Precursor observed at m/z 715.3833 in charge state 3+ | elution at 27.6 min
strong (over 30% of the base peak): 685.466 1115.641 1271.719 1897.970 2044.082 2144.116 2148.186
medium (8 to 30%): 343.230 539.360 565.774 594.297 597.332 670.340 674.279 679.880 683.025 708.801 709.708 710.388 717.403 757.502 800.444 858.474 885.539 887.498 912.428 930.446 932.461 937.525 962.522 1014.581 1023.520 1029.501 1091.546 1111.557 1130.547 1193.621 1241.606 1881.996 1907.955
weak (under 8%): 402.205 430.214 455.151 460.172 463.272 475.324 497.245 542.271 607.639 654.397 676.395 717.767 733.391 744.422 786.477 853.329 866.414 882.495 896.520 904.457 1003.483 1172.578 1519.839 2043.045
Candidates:
- VFS(-h2o)NGADLSGVTEEAPLKLSK (low)
- VFSNGAD(-h2o)LSGVTEEAPLKLSK (very low)
- VFSNGADLS(-h2o)GVTEEAPLKLSK (very low)
What each peak is (top candidate):
- 343.23: y6 2+
- 430.21: b4
- 475.32: y4
- 679.88: y13 2+
- 685.47: y6
- 709.71: p-NH3 3+
- 885.54: y8
- 912.43: b10-H2O
- 1014.58: y9
- 1029.50: b11
- 1115.64: y10
- 1130.55: b12
- 1271.72: y12
- 1897.97: y19
- 2144.12: p

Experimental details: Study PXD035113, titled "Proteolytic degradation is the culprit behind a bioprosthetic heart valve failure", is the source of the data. The specimen is from Homo sapiens. The study asks which factors drive structural valve deterioration of bioprosthetic heart valves fixed with ethylene glycol diglycidyl ether (EGDE) instead of glutaraldehyde. Proteomes of EGDE-treated bioprosthetic valves explanted because of structural valve deterioration were compared with native aortic valves excised for calcific aortic valve disease. Enzyme: trypsin. MS instrument: maXis.